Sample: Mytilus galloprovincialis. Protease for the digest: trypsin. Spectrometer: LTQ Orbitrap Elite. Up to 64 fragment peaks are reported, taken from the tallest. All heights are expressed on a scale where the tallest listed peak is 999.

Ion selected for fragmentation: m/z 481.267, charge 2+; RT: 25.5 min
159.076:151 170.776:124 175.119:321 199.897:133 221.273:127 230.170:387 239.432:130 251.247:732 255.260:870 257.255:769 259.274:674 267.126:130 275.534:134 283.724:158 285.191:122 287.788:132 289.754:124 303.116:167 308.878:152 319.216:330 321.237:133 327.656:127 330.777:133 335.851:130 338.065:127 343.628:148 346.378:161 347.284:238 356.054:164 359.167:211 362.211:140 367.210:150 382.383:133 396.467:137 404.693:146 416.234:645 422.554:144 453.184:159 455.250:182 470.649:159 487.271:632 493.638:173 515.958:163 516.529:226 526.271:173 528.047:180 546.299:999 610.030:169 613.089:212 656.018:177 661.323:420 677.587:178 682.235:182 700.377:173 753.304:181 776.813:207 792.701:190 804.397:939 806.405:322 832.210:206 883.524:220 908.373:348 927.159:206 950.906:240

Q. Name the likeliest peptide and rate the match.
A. (tmt)-AN(deam)AVNSR
Estimated confidence: 98%

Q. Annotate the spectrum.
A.
  546.299 y5
  416.234 b2
  487.271 b3
  661.323 y6
  230.170 intact tag
  175.119 y1
  359.167 y3-NH3
  700.377 b5

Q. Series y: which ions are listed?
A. y1, y5 and y6.

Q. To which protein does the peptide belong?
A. Myosin heavy chain (MGAL_10B062845, A0A8B6EPW8), residues 1138 to 1144.

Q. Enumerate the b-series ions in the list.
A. b2, b3 and b5.

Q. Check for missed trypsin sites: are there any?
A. Zero missed sites.